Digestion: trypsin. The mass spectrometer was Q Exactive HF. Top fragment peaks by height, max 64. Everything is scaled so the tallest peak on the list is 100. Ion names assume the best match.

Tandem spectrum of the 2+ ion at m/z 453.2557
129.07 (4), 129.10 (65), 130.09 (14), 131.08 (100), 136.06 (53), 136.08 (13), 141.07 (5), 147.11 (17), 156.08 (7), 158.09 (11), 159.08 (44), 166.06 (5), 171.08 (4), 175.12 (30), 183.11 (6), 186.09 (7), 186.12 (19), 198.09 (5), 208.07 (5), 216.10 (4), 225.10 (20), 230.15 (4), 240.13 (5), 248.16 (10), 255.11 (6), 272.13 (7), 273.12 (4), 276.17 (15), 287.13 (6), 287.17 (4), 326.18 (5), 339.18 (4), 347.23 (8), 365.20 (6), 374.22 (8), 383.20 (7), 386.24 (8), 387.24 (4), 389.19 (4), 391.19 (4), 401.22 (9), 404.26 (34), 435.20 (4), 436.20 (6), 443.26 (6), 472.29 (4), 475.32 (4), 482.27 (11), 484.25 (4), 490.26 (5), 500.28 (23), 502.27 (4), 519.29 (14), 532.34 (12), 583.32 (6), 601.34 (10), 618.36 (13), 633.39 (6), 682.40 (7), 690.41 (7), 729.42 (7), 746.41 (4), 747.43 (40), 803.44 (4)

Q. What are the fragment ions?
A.
y1-H2O: 129.10
y1-NH3: 130.09
a2: 131.08
b2-H2O: 141.07
y1: 147.11
b2: 159.08
internal AGG: 186.09
b3-H2O: 198.09
b3: 216.10
y2-H2O: 230.15
y2: 248.16
b4-H2O: 255.11
b4: 273.12
internal AGGT: 287.13
internal TGK: 287.17
y3: 347.23
y8++: 374.22
internal TGKV: 386.24
y4: 475.32
y5: 532.34
y6: 633.39
y7: 690.41
y8: 747.43

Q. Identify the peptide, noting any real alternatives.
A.
1) SAGGTGKVTK, 99%

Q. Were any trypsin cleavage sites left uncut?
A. No cut occurred after K7, so the count is 1.